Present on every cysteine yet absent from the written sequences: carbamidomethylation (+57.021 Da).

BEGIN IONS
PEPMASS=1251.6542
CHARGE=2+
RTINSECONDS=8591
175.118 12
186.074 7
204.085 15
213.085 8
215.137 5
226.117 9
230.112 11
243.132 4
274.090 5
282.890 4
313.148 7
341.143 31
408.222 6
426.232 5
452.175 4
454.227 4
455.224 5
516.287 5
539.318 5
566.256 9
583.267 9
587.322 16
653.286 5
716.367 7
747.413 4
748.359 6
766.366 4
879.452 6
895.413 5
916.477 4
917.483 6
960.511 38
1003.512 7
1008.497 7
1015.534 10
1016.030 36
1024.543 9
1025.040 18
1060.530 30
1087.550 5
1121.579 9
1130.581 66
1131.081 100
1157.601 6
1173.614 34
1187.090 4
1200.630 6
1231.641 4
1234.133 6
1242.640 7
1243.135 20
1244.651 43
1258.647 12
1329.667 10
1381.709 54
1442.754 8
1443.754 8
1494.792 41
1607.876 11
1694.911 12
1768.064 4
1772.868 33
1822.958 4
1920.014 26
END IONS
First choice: LEPDQPQSIIHALGSSLEANLNR [secure]
Modified residues: none; Elemental formula: C107H176N32O37; Matched intensity: 83%; Cleavages seen: 17 of 22; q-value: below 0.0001; From protein: protein-arginine deiminase (PADI1, A0A671YIK1); Protein positions: 30-52; Neutral mass: 2501.294 Da; Residues whose order the peaks leave open: L1-E2, P3-D4, S16-L17, N20-N22
Assigned peaks: y21^2+ isotope = 1131.081, y21^2+ = 1130.581, y13 = 1381.709, y12 = 1244.651, y14 = 1494.792, y18^2+ = 960.511, y19-NH3^2+ = 1016.030, y11 = 1173.614, int PDQ = 341.143, y10 = 1060.530, y18 = 1920.014, precursor-NH3^2+ = 1243.135, y19^2+ isotope = 1025.040, y5 = 587.322, b11 = 1258.647, y16 = 1694.911, y1 = 175.118, y15 = 1607.876, y19-H2O^2+ = 1015.534, b12 = 1329.667, b10 = 1121.579, y19^2+ = 1024.543, b5 = 583.267, int QP = 226.117, int PDQPQ = 566.256, int PD = 213.085, b13 isotope = 1443.754, b13 = 1442.754, b9 = 1008.497, y9 = 1003.512, y6 = 716.367, int PQS = 313.148, precursor-H2O^2+ = 1242.640, b8 = 895.413, y4 = 516.287, a2 = 215.137, int PQSII = 539.318, int PDQPQS = 653.286, int PQSI = 426.232, b2 = 243.132, y8 = 916.477, y17 = 1822.958

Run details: The sample was taken from Sparus aurata. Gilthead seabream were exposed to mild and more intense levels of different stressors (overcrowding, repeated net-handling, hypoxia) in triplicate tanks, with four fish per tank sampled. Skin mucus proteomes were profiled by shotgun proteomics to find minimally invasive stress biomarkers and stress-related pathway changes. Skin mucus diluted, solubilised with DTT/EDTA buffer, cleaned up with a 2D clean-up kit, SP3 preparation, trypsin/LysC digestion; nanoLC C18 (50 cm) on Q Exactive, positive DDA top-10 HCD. Recorded for this sample: material: skin mucus; treatment: hypoxia. For digestion, trypsin was used. Run on Q Exactive.